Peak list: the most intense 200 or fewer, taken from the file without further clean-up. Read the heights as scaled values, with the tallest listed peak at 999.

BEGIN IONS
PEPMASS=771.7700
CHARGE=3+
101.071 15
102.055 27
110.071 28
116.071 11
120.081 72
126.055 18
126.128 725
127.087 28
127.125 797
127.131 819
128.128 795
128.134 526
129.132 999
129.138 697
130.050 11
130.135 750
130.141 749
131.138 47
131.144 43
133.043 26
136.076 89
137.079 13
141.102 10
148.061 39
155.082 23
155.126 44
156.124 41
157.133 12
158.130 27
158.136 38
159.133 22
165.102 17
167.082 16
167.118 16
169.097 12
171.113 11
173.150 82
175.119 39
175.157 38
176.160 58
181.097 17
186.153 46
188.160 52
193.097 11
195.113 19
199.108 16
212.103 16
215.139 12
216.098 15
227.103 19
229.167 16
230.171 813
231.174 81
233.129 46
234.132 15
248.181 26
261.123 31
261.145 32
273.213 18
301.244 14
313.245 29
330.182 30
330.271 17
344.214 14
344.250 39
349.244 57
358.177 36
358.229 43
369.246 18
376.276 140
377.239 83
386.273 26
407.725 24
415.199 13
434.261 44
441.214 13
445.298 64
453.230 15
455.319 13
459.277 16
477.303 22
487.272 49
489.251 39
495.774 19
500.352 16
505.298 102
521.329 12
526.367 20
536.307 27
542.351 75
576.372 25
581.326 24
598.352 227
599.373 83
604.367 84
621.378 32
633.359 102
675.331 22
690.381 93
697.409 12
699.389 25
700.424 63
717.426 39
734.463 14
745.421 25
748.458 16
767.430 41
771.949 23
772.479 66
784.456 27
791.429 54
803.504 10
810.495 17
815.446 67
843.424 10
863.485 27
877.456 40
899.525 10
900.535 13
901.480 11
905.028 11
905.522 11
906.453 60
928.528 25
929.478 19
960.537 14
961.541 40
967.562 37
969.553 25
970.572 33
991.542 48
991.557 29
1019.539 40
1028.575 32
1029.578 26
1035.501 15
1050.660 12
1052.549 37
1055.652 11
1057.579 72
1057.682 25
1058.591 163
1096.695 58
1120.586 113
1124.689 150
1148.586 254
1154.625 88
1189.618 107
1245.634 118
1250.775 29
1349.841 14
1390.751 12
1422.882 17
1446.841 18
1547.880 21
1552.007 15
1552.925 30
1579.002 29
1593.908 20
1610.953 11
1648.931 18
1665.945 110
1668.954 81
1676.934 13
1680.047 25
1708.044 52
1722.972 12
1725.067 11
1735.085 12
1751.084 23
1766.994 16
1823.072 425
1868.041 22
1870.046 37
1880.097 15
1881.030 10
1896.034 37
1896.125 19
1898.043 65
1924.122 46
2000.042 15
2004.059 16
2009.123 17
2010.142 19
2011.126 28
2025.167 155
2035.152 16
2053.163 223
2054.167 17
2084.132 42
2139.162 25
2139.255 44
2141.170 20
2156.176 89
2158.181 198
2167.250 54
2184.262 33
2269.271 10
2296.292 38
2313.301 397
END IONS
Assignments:
  102.06 imm. E
  120.08 imm. F
  126.13 reporter
  127.13 reporter
  127.13 reporter
  128.13 reporter
  128.13 reporter
  129.13 reporter
  129.14 reporter
  130.05 y1-H2O
  130.14 reporter
  130.14 reporter
  131.14 reporter
  131.14 reporter
  136.08 imm. Y
  137.08 imm. Y isotope
  148.06 y1
  230.17 whole tag
  231.17 whole tag isotope
  261.15 y2
  349.24 a1
  377.24 b1
  434.26 b2
  477.30 a3
  505.30 b3
  576.37 a4
  604.37 b4
  699.39 PK[+229.1629]ED internal
  767.43 b5
  929.48 PK[+229.1629]EDTE internal
  1096.70 a6
  1124.69 b6
  1189.62 y8
  1579.00 b8
  1680.05 a9
  1708.04 b9
  1823.07 b10
  1896.13 a11
  1924.12 b11
  2025.17 a12
  2035.15 b12-H2O
  2053.16 b12
  2054.17 b12 isotope
  2313.30 precursor
Rank 1: [+229.1629]-FGAVYK[+229.1629]PK[+229.1629]EDTELE [99%]
Chemical formula: C98[13C]12H172N19[15N]3O31
Theoretical neutral mass: 2312.2872 Da
Matched intensity: 65%
Cleavages seen: 12 of 13
Protein match: Histone-lysine N-methyltransferase SETD2 (SETD2, Q9BYW2)
Location: 2551-2564
Measured neutral mass: 2312.288 Da
Order taken from the database: P7-K8

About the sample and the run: The sample is from Homo sapiens. Sample conditions: strain: iPSC line with NKX2-1 GFP and SFTPC tdTomato reporters; material: iPSC-derived alveolar epithelial type 2 cells; genotype: doxycycline-inducible KRAS G12D in AAVS1; extract: whole proteome; tmt mix: doxycycline vs vehicle. For digestion, trypsin was used. Recorded on Q Exactive HF-X. Charge deconvolution was applied to those fragments whose charge was readable.